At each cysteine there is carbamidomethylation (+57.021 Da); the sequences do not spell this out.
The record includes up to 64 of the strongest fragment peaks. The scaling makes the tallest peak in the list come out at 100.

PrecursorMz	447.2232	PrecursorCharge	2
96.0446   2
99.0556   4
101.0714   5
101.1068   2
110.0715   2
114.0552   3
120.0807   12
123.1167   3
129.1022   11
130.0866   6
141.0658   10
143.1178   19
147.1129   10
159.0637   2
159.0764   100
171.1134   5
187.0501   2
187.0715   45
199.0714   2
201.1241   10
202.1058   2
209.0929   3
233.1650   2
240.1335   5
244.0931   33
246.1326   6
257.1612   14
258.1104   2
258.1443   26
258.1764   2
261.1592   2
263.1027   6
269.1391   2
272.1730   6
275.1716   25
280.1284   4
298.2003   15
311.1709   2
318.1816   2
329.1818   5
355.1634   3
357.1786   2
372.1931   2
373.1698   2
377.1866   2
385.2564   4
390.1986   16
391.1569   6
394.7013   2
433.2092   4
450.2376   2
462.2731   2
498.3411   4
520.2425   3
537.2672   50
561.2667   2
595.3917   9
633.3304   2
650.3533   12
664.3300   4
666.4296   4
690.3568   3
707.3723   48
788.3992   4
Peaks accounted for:
y1 147.1129
y2 275.1716
y3 390.1986
y4 537.2672
y4++ 269.1391
y5 650.3533
y6 707.3723
b2 187.0715
b3 244.0931
b4 357.1786
y1-H2O 129.1022
y1-NH3 130.0866
y2-H2O 257.1612
y2-NH3 258.1443
y3-NH3 373.1698
y4-NH3 520.2425
y5-NH3 633.3304
a2 159.0764
a4 329.1818
internal-GI-CO 143.1178
internal-GI 171.1134
internal-IF-CO 233.1650
internal-IF 261.1592
internal-FD 263.1027
internal-GIF 318.1816
internal-GIFD 433.2092
imm. Q 101.0714
imm. K 101.1068
imm. F 120.0807
Putative IDs:
#1 DAGIFDQK, high, 99%
PTMs: none | Formula: C39H60N10O14 | Calculated mass: 892.4290 Da | Precursor error: +3.1 ppm | Share of listed intensity explained: 77% | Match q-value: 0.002 | Neutral mass: 892.432 Da | Residues whose order the peaks leave open: D1-A2

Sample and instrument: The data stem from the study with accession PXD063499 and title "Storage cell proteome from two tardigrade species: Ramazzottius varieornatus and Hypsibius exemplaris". Species in the dataset: Ramazzottius varieornatus and Hypsibius exemplaris. Sample conditions: material: storage cells; treatment: starved 48 h. The digesting enzyme was trypsin. Fragmentation: HCD; instrument: Orbitrap Exploris 480.